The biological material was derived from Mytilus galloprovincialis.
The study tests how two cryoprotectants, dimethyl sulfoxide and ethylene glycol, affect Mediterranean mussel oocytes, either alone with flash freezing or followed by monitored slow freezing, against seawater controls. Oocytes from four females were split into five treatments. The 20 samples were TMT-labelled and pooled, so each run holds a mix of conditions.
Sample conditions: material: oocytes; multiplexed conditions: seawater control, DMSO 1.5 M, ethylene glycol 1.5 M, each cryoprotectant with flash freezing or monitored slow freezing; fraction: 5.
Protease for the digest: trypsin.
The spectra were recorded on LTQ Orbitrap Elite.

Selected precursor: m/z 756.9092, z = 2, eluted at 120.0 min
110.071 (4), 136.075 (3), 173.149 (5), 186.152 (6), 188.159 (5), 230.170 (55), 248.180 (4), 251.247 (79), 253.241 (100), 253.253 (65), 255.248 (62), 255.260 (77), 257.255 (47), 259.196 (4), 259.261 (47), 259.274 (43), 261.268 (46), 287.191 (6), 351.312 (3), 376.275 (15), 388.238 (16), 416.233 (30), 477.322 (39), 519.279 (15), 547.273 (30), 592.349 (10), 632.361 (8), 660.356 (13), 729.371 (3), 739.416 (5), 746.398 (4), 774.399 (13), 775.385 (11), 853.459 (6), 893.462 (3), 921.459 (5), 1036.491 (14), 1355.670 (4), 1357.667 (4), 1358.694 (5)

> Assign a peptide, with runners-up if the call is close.
(tmt)-GEMLNFN(deam)TK(tmt)
Posterior probability: 99%
Other contenders: none in contention

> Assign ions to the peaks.
230.170 tag ion, 259.196 a1, 287.191 b1, 376.275 y1, 388.238 a2, 416.233 b2, 477.322 y2, 519.279 a3, 547.273 b3, 592.349 y3, 632.361 a4, 660.356 b4, 739.416 y4, 774.399 b5, 853.459 y5, 921.459 b6, 1036.491 b7

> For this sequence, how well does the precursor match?
m/z calculated: 756.9103. Resulting error: -1.4 ppm.

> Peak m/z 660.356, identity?
m/z: 660.356 | Ion: b4 | Description: the first 4 residues (GEML), charge 1+

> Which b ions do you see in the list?
b1, b2, b3, b4, b5, b6 and b7.